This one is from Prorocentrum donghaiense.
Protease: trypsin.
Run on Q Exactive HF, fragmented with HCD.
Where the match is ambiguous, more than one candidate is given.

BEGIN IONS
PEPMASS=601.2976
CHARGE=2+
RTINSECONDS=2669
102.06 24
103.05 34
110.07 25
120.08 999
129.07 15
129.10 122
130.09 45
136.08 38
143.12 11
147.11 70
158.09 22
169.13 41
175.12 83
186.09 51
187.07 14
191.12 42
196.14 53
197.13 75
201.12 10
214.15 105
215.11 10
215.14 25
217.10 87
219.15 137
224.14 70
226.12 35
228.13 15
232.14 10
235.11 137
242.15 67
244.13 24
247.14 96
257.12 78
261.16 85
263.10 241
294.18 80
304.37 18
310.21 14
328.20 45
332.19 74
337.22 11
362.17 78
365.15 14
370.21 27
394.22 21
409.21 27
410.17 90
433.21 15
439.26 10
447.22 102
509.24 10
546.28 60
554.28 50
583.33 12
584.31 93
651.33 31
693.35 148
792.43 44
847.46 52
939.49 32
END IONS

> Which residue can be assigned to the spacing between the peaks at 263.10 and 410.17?
Gap of 147.07 observed, consistent with residue mass 147.07 for phenylalanine (F).

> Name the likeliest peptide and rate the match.
FDFVFVDANK
Confidence: confident

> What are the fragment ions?
120.08: F immonium, 129.10: y(1)-18, 130.09: y(1)-17, 147.11: y(1), 158.09: int AN-28, 186.09: int AN, 187.07: int DA, 219.15: int FV-28, 235.11: a(2), 244.13: y(2)-17, 247.14: int FV, 261.16: y(2), 263.10: b(2), 332.19: y(3), 362.17: int DFV, 410.17: b(3), 433.21: int FVDA, 447.22: y(4), 509.24: b(4), 546.28: y(5), 693.35: y(6), 792.43: y(7), 939.49: y(8)

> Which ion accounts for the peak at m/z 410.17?
The signal at m/z 410.17 corresponds to b(3), namely the first 3 residues (FDF), charge 1+.